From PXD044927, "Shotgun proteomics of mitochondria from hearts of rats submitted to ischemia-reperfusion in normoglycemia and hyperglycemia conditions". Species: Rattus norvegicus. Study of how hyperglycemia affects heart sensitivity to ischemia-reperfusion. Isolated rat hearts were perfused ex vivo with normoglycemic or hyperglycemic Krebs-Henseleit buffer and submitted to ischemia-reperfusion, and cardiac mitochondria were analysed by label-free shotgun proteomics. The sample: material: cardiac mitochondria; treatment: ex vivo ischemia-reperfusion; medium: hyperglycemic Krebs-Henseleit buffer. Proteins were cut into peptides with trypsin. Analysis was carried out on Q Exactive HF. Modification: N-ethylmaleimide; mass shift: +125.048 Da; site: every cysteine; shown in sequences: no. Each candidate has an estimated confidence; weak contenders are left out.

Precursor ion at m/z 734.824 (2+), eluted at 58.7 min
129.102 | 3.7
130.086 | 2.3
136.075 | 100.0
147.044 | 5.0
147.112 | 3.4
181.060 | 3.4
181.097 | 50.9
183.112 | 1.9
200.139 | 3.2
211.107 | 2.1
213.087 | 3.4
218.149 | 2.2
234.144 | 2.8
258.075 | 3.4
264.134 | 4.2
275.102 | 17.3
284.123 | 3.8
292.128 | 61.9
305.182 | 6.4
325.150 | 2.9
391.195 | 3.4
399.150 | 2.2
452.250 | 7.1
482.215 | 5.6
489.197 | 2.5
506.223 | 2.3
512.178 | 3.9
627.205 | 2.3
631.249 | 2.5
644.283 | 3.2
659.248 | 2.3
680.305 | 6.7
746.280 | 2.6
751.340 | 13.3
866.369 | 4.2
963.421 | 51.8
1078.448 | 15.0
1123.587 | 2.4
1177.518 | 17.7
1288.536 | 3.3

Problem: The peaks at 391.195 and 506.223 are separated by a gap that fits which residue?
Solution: The spacing of 115.028 matches aspartate (D), whose residue mass is 115.027.

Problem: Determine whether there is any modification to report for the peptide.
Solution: No, nothing to report.

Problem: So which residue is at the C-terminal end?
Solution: Lysine (K)

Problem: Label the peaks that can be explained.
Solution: y1-H2O 129.10, y1-NH3 130.09, imm(Y) 136.08, y1 147.11, y2-H2O 200.14, internal DP 213.09, y2 218.15, a2 264.13, b2-NH3 275.10, internal PDA 284.12, b2 292.13, y3 305.18, b3 391.20, internal DPDA 399.15, y4 452.25, y8^2+ 482.22, b4-NH3 489.20, b4 506.22, internal PDAC 512.18, y11-H2O^2+ 644.28, internal PDACF 659.25, y5 680.31, internal PDACFS 746.28, y6 751.34, y7 866.37, y8 963.42, y9 1078.45, y10 1177.52

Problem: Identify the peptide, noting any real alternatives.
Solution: YQVDPDACFSAK [secure]

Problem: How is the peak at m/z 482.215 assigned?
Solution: m/z: 482.215 | Ion: y8^2+ | Description: the last 8 residues (PDACFSAK), charge 2+